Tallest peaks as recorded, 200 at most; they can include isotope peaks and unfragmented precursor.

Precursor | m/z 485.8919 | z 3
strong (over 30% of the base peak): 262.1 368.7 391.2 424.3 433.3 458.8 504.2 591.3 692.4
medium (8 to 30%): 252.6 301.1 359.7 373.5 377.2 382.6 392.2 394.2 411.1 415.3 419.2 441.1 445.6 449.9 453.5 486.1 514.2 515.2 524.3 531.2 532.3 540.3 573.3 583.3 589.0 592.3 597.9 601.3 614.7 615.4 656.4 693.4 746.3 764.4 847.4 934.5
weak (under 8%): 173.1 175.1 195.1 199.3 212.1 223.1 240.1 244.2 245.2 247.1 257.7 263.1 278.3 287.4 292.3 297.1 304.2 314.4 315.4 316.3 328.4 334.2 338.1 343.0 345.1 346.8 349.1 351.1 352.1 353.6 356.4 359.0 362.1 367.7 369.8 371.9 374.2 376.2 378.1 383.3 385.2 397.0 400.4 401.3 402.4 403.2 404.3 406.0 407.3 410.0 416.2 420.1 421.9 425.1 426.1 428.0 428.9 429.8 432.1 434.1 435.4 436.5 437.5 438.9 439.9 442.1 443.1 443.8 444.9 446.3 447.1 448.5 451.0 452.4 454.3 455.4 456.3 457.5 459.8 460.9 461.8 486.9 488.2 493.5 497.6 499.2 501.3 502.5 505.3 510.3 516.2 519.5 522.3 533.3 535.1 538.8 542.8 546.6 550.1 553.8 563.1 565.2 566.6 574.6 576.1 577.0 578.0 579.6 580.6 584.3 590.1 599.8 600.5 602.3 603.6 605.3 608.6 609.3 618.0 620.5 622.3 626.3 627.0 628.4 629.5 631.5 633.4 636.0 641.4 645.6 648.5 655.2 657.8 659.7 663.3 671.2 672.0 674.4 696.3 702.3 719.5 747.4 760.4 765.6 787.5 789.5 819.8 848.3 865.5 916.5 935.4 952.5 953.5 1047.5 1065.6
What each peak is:
y(1) +R	175.1
y(2) +S	262.1
y(3) +E	391.2
y(4) +L	504.2
y(5) +S	591.3
y(6) +T	692.4
y(9)++ +HSY	540.3
b(2) +[Gln->pyro-Glu]-QQ	240.1
b(3) +H	377.2
b(4) +H	514.2
b(5) +S	601.3
b(5)++	301.1
b(6) +Y	764.4
b(6)++	382.6
b(7)++ +T	433.3
b(9) +SL	1065.6
b(10)++ +E	597.9
y(7)-H2O++	419.2
b(5)-H2O	583.3
b(6)-H2O	746.3
b(7)-H2O	847.4
b(7)-H2O++	424.3
b(9)-H2O++	524.3
b(10)-H2O++	589.0
y(5)-H2O or a(5)	573.3
y(3) iso1	392.2
y(4) iso1	505.3
b(4) iso1	515.2
y(5) iso1	592.3
b(5) iso1	602.3
y(6) iso1	693.4
b(6)-H2O iso1	747.4
b(6) iso1	765.6
Best hit: [Gln->pyro-Glu]-QQHHSYTSLESR
Reliability: 99%
Also possible: none
Mods: cyclisation to pyroglutamate on the N-terminus
Formula: C61H90N20O22
Error: +0.0 ppm
Neutral mass: 1454.654 Da
Residues the ladder does not order: Q1-Q2

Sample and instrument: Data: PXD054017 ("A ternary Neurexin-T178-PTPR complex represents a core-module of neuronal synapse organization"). The study's record names Mus musculus and Rattus norvegicus. Conditions of this sample: material: brain membrane fraction; treatment: affinity purification with anti-XKR6; method: Orbitrap Elite, CID top10. The digest was prepared with trypsin. MS2 resolution: low (0.5 m/z tolerance).